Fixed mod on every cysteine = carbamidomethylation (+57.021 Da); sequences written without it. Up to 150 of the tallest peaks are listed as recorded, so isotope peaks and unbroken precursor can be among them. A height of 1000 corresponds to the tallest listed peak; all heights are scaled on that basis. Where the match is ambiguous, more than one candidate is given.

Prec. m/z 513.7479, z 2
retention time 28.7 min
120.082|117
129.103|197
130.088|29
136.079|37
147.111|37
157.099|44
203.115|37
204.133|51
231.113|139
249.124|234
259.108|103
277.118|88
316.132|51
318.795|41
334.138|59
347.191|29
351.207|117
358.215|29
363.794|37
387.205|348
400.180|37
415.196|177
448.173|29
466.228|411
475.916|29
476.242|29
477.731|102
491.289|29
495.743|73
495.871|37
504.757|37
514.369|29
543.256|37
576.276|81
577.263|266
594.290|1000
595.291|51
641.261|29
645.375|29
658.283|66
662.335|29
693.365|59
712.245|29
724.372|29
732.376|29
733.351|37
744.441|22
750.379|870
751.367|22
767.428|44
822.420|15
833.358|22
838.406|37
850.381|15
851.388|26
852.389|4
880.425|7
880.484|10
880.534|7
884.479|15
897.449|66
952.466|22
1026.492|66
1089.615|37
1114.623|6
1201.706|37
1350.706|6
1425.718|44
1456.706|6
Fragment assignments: Imm-F 120.082, y1-H2O 129.103, y1-NH3 130.088, y1 147.111, internal-GV 157.099, y2 204.133, a2 249.124, b2-H2O 259.108, b2 277.118, b3-H2O 316.132, b3 334.138, y3 351.207, internal-GVQD 400.180, b4-H2O 415.196, y4 466.228, b5-H2O 543.256, y5-H2O 576.276, y5-NH3 577.263, y5 594.290, y5 M+1 595.291, b6-H2O 658.283, y6 693.365, y7-H2O 732.376, y7-NH3 733.351, y7 750.379, y8-NH3 880.425, y8 897.449, precursor 1026.492
Best hit: EFGVQDFGK
Conf.: 99%
Mass error: -0.5 ppm
Matched intensity: 73%
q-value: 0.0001
Precursor neutral mass: 1025.481 Da
Stretches of unproven order: none

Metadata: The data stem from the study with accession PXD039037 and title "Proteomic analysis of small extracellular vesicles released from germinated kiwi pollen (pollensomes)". Sample species: Actinidia chinensis. Sample conditions: material: extracellular vesicles from pollen; treatment: germinated pollen; medium: germination medium (10% sucrose, boric acid, calcium nitrate). Digestion was done with trypsin. Analysis was carried out on TripleTOF 6600.